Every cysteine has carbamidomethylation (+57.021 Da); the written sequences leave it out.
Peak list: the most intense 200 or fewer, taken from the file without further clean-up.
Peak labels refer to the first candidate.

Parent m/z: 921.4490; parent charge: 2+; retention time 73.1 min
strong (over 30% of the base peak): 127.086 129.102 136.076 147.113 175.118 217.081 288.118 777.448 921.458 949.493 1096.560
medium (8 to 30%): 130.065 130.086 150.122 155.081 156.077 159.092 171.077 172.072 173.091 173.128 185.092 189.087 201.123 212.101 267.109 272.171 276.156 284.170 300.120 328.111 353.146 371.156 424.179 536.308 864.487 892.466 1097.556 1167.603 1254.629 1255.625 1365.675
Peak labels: 147.113 y1 | 276.156 y2 | 536.308 y4 | 777.448 y7 | 892.466 y8 | 949.493 y9 | 1096.560 y10 | 1167.603 y11 | 1254.629 y12 | 173.091 b2 | 129.102 y1-H2O | 130.086 y1-NH3 | 1365.675 y13-NH3 | 155.081 b2-H2O | 371.156 b4-H2O | 288.118 internal SEA | 1097.556 y10+i | 1255.625 y12+i
Plausible peptides:
#1 ATSEAQSAFGN(deam)GALFLEK [99%]
Chemical formula: C81H124N20O29
Precursor neutral mass: 1840.883 Da
Residues the ladder does not order: A1-T2, S3-Q6, G12-L14, F15-L16

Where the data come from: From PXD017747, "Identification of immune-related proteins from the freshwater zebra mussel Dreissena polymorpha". The specimen is from Dreissena polymorpha. Proteins were subjected to digestion with trypsin. Acquired on Q Exactive HF.